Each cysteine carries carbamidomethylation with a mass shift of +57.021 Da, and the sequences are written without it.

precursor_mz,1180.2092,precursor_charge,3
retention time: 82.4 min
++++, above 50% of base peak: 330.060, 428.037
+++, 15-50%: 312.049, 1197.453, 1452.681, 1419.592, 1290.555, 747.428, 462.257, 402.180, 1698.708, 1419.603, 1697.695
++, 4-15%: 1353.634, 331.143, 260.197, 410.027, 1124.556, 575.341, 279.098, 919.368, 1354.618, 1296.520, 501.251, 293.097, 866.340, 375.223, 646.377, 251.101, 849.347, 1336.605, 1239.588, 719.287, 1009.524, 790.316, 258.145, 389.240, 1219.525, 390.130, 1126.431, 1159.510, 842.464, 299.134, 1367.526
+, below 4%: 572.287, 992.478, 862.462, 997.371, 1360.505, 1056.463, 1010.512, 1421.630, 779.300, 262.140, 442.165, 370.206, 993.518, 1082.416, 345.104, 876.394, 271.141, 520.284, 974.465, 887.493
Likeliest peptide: MAQAVAEMSHYAEYDYLIVNDDFDTALSDLK - 99%
Modifications: none
Chemical formula: C156H232N36O54S2
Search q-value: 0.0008
Order taken from the database: M1-Q3, E7-H10, Y14-D15, Y16-I18, L30-K31
Fragment matches:
m/z 260.197: y2
m/z 375.223: y3
m/z 462.257: y4
m/z 575.341: y5
m/z 646.377: y6
m/z 747.428: y7
m/z 862.462: y8
m/z 1009.524: y9
m/z 1124.556: y10
m/z 1239.588: y11
m/z 1353.634: y12
m/z 1452.681: y13
m/z 331.143: b3
m/z 402.180: b4
m/z 501.251: b5
m/z 572.287: b6
m/z 1056.463: b10
m/z 1219.525: b11
m/z 1290.555: b12
m/z 1419.603: b13
m/z 1697.695: b15
m/z 849.347: b15++
m/z 992.478: y9-NH3
m/z 1336.605: y12-NH3
m/z 271.141: int. AQA
m/z 345.104: int. NDD
m/z 442.165: int. YDY
m/z 1698.708: b15 iso1

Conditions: Proteolysis: trypsin.